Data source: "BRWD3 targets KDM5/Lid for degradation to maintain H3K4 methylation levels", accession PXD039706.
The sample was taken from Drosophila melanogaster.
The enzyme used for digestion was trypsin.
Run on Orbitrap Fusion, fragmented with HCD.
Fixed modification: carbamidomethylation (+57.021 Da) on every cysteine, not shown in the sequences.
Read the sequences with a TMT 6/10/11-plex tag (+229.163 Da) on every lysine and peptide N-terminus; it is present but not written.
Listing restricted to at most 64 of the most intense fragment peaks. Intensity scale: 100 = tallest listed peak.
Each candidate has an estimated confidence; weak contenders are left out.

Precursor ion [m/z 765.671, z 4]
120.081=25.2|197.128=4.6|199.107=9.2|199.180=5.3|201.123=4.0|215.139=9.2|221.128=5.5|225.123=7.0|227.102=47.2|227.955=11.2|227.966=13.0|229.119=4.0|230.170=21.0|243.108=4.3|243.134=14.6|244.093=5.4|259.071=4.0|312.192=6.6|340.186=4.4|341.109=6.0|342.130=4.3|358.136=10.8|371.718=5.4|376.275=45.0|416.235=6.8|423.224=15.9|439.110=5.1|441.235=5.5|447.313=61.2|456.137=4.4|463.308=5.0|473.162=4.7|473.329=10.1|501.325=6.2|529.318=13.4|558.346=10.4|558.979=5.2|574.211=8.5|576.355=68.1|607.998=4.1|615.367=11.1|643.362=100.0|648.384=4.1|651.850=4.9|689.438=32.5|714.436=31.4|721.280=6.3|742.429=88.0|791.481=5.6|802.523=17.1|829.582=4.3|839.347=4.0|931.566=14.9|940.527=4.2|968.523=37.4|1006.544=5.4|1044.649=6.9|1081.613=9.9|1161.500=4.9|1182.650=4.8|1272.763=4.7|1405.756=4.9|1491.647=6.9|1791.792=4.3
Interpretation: EGLNVPEITFTDNQDIIELIEAK
How sure: near certain, 99%
Competing matches: none found
Elemental formula: C131[13C]8H225N29[15N]2O45
Theoretical neutral mass: 3058.6480 Da
Intensity explained: 81%
Backbone bonds with an ion: 15 of 22
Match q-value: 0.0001
Organism: Drosophila melanogaster
Order not fixed by the main ion series: E1-G2, P6-E7, F10-Q14, D15-I16
Peak assignments: y1 376.28, y2 447.31, y3 576.36, y4 689.44, y5 802.52, y6 931.57, y7 1044.65, y9 1272.76, b2 416.24, b3 529.32, b4 643.36, b5 742.43, b7 968.52, b8 1081.61, b9 1182.65, y3-18 558.35, a3 501.33, a4 615.37, a5 714.44, a7 940.53, internal VP 197.13, internal PE-28 199.11, internal DI-28 201.12, internal IT 215.14, internal EI-18 225.12, internal PE 227.10, internal DI 229.12, internal NQ 243.11, internal EI 243.13, internal QD 244.09, internal PEI 340.19, internal DNQ 358.14, internal PEIT 441.24, internal DNQD 473.16, immonium F 120.08, whole tag 230.17